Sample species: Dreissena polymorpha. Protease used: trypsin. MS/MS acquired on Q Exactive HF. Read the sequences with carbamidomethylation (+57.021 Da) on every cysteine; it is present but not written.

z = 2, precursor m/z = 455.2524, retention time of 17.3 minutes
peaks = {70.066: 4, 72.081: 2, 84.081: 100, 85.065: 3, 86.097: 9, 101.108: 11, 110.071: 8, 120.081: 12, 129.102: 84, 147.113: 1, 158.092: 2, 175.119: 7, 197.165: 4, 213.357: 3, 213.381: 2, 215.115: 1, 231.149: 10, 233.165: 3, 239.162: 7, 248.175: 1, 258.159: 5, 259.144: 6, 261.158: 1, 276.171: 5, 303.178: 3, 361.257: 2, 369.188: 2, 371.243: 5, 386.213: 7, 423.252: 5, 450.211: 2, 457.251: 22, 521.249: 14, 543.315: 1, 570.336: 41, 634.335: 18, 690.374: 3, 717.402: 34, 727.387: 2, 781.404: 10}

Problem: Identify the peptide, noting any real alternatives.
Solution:
- KFIAM(+15.99)AGR - 99%

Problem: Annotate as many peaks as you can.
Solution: 84.081 imm(K-NH3); 570.336 y6-CH4SO; 717.402 y7-CH4SO; 457.251 y5-CH4SO; 634.335 y6; 521.249 y5; 120.081 imm(F); 101.108 a1; 781.404 y7; 86.097 imm(L/I); 175.119 y1; 386.213 y4-CH4SO; 259.144 b2-NH3; 276.171 b2; 371.243 b3-H2O; 423.252 prec-CH4SO 2+; 258.159 b2-H2O; 303.178 y3; 450.211 y4; 158.092 y1-NH3; 361.257 a3; 248.175 a2; 215.115 y2-NH3